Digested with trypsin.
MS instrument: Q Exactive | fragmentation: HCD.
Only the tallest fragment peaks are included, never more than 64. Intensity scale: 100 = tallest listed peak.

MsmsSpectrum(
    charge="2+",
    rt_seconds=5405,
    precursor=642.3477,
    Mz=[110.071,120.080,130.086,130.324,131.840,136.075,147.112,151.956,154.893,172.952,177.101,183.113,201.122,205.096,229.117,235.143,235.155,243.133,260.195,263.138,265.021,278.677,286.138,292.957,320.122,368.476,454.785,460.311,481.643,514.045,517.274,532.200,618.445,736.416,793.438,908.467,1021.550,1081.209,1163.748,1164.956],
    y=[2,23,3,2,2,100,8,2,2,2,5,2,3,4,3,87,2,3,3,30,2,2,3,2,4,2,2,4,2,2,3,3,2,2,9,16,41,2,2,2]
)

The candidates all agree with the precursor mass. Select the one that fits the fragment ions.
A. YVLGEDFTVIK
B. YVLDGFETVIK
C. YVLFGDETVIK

B, i.e. YVLDGFETVIK. Looking at matched b and y ions, we get 6 for A, 8 for B and 6 for C.

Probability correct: 0.99
Identified fragments:
m/z 120.080: Imm-F
m/z 130.086: y(1)-NH3
m/z 136.075: Imm-Y
m/z 147.112: y(1)
m/z 177.101: int. GF-CO
m/z 183.113: int. TV-H2O
m/z 201.122: int. TV
m/z 205.096: int. GF
m/z 229.117: int. LD
m/z 235.143: a(2)
m/z 260.195: y(2)
m/z 263.138: b(2)
m/z 286.138: int. LDG
m/z 320.122: int. DGF
m/z 460.311: y(4)
m/z 736.416: y(6)
m/z 793.438: y(7)
m/z 908.467: y(8)
m/z 1021.550: y(9)